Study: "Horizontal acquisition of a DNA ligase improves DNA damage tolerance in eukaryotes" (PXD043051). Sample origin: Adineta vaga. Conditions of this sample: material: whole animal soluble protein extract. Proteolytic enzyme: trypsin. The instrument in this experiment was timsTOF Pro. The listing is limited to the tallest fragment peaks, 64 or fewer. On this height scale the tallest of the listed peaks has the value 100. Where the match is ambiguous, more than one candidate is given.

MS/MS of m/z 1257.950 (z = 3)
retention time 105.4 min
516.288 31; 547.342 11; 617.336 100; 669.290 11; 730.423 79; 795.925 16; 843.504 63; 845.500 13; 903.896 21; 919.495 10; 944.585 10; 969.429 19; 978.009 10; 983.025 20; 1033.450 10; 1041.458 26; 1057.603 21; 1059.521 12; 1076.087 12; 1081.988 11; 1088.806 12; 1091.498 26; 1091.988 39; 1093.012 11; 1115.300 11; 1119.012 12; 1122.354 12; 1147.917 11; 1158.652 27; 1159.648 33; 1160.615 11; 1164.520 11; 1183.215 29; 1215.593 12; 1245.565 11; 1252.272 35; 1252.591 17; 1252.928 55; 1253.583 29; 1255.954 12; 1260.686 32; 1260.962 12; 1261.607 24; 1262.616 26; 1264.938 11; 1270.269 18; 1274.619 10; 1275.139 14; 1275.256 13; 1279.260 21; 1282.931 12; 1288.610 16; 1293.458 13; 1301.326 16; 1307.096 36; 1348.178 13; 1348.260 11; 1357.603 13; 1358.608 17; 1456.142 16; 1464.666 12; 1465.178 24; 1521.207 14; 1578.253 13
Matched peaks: 516.288 is y4, 617.336 is y5 +T, 730.423 is y6 +I, 843.504 is y7 +I, 1057.603 is y9 +DV, 1158.652 is y10 +T, 795.925 is y14^2, 983.025 is y17^2 +QFV, 903.896 is b15^2, 1041.458 is b17^2 +QF, 1164.520 is b19^2 +VF, 1307.096 is b22^2 +DAV, 1357.603 is b23^2 +T, 1464.666 is b25^2 +DV, 1521.207 is b26^2 +I, 1081.988 is b18-H2O^2, 1456.142 is b25-NH3^2, 1159.648 is y10 13C, 1465.178 is b25^2 13C
Candidates:
  EIYC(+57.02)HLTC(+57.02)ATDTQNVQFVFDAVTDVIITNNLR with an M+1 precursor	0.90
Formula: C164H256N44O54S2
Calculated monoisotopic mass: 3769.8080 Da
Backbone bonds with an ion: 10 of 31
Precursor neutral mass: 3770.828 Da (M+1 peak)
Order not shown by the fragments: E1-V15, Q16-F17, D20-V22, D24-V25, N29-R32